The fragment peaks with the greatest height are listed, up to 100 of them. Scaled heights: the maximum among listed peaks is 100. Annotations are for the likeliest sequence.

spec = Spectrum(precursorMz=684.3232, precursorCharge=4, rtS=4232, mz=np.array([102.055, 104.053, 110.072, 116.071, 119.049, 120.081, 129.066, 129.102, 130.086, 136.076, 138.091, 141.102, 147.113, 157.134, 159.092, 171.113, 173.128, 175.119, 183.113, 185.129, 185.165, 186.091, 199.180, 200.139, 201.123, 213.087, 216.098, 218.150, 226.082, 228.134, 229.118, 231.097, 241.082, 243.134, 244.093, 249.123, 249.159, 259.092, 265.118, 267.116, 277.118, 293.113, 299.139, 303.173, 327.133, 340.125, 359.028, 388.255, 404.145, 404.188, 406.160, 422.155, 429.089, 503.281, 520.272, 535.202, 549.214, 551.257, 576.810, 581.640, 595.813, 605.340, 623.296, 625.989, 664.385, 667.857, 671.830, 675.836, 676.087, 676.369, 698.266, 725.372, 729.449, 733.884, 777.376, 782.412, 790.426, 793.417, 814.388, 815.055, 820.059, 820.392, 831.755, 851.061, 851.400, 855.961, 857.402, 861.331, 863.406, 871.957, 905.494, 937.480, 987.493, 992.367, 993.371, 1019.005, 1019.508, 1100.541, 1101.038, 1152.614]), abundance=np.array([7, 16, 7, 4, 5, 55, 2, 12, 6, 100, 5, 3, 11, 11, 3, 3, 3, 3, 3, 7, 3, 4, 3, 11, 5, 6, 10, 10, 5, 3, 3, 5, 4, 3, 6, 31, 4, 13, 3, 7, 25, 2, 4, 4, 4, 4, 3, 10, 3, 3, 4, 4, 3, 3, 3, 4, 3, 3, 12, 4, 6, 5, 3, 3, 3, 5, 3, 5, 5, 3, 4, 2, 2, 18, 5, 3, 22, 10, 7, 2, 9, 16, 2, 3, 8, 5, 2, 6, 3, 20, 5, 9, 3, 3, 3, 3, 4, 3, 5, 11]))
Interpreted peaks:
- 147.11: y1 +K
- 218.15: y2 +A
- 388.26: y4 +GI
- 503.28: y5 +D
- 729.45: y7 +LL
- 676.37: y12^2
- 733.88: y13^2 +D
- 790.43: y14^2 +L
- 871.96: y15^2 +Y
- 581.64: y15^3
- 937.48: y16^2 +M
- 1019.01: y17^2 +Y
- 1100.54: y18^2 +Y
- 820.06: y20^3 +EE
- 277.12: b2 +FE
- 406.16: b3 +E
- 535.20: b4 +E
- 698.27: b5 +Y
- 861.33: b6 +Y
- 992.37: b7 +M
- 129.10: y1-18
- 130.09: y1-17
- 200.14: y2-18
- 201.12: y2-17
- 667.86: y12-17^2
- 725.37: y13-17^2
- 249.12: a2
- 157.13: int IA-28
- 171.11: int GI
- 185.13: int IA
- 216.10: int DQ-28
- 229.12: int LD
- 231.10: int EE-28
- 241.08: int EE-18
- 244.09: int DQ
- 259.09: int EE
- 265.12: int EY-28
- 293.11: int EY
- 299.14: int YY-28
- 327.13: int YY
- 404.15: int EEY-18
- 422.16: int EEY
- 102.06: immonium E
- 104.05: immonium M
- 110.07: immonium H
- 120.08: immonium F
- 136.08: immonium Y
- 820.39: y20^3 iso1
- 993.37: b7 iso1
- 1019.51: y17^2 iso1
- 1101.04: y18^2 iso1
Match: FEEEYYMYLDQNHKDLLDGIAK (prob. 99%)
Modified residues: none; Formula: C124H180N28O40S; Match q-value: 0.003; Residues whose order the peaks leave open: F1-E2, Q11-D15, G19-I20

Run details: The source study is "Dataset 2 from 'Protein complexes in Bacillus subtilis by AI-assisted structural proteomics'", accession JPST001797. The sample was sourced from Bacillus subtilis subsp. subtilis str. 168. Whole-cell crosslinking mass spectrometry maps protein-protein interactions in Bacillus subtilis. Cells were crosslinked in suspension with the cleavable crosslinker DSSO, lysed, and this dataset covers the cell debris (insoluble) proteome, digested, enriched and fractionated by strong cation exchange and peptide size exclusion chromatography. Interactions were used to validate AlphaFold-Multimer structural models. Protease: trypsin. Mass spectrometer: Q Exactive HF.